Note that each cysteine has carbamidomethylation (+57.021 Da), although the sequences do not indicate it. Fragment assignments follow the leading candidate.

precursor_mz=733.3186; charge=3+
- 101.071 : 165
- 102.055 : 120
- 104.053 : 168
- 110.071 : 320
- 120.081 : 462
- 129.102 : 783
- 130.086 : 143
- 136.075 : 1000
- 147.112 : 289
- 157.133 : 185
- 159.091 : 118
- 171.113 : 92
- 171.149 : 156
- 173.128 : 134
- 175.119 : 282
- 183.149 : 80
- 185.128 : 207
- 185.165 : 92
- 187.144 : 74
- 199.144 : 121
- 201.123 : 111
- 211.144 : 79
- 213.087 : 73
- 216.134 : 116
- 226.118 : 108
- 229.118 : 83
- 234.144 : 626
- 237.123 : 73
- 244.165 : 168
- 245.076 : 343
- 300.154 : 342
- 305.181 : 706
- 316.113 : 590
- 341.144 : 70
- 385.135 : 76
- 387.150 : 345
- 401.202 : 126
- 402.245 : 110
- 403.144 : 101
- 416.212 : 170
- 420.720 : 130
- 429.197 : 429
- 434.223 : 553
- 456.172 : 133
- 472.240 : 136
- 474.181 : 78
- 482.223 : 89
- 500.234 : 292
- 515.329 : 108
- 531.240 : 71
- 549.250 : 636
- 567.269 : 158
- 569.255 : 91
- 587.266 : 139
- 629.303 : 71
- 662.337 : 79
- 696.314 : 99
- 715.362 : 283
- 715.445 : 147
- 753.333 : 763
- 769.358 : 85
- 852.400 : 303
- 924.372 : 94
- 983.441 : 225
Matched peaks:
175.12  y1
567.27  y4
696.31  y5
753.33  y6
852.40  y7
983.44  y8
199.14  b2
924.37  b8
171.15  a2
101.07  immonium Q
102.06  immonium E
104.05  immonium M
120.08  immonium F
136.08  immonium Y
Top hit: VVYTCDEGYQMVGEMNFR - 0.90
Mods: only the fixed ones
Precursor mass error: +2.8 ppm
Intensity explained: 28%
Bond coverage: 8 of 17
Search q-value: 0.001
Observed mass: 2196.934 Da
Residues the ladder does not order: Y3-G8, Y9-Q10, M15-F17

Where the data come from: Protease for the digest: trypsin. These spectra were measured on Q Exactive HF-X.